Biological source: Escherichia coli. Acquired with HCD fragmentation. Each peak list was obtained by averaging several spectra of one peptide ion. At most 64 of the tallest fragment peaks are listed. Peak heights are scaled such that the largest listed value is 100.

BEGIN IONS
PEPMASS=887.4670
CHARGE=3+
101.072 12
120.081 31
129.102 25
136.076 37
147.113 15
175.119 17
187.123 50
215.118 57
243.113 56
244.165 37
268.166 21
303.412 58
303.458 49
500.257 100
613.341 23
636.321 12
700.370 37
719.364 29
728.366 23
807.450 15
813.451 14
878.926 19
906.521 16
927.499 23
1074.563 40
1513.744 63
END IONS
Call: RPM[Oxidation]PPVIVSYDTTLFNLSLPNNR - 90%
Molecular formula: C119H190N32O35S
Monoisotopic mass: 2659.3792 Da
Fragment matches: y1 (175.119), y4 (500.257), y5 (613.341), y6 (700.370), y7 (813.451), y8 (927.499), y9 (1074.563), b7 (807.450), b8 (906.521), b11^2 (636.321), b13-H2O^2 (728.366), immonium F (120.081), immonium Y (136.076)